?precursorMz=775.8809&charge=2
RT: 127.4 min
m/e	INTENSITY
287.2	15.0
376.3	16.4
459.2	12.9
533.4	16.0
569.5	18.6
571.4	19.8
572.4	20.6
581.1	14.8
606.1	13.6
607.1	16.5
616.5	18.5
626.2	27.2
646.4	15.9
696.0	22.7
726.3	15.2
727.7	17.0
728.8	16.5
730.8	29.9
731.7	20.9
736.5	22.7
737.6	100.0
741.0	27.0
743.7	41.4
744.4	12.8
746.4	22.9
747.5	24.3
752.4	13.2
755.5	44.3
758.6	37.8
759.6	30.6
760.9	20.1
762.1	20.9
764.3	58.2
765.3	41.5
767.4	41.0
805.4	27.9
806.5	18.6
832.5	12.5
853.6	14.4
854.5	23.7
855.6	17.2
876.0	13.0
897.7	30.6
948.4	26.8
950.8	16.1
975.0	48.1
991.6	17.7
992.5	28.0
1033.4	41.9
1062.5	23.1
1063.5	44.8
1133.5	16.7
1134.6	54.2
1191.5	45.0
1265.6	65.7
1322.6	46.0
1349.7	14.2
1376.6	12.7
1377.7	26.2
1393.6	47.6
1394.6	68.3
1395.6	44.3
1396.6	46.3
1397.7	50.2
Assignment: (+229.16)-GPGC(+57.02)GFWAAGWR
ID confidence: fairly high
Theoretical neutral mass: 1549.7451 Da
Mass error: +1.4 ppm
Explained intensity: 8%
Bonds covered: 6 of 11
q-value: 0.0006
From protein: Pre-mRNA-processing-splicing factor 8 (PRPF8, Q6P2Q9)
Organism: Homo sapiens
Precursor neutral mass: 1549.747 Da
Peak assignments:
- 287.2: b1
- 746.4: y6
- 805.4: b6
- 806.5: b6 isotope
- 991.6: b7
- 1062.5: b8
- 1133.5: b9
- 1376.6: b11

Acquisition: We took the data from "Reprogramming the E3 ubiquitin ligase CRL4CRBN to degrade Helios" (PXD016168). The sample comes from Homo sapiens. Sample conditions: run type: fraction series; strain: Jurkat; material: cells; health: T-cell acute lymphoblastic leukemia cell line; time: 4 hours; tmt channels: vehicle (DMSO) x3, ALV1 1 µM, ALV2 1 µM; fraction: 9. The peptides result from digestion with trypsin. The mass spectrometer used was Orbitrap Fusion Lumos, with CID as the fragmentation method. The fragment scans are low resolution (about ±0.5 m/z).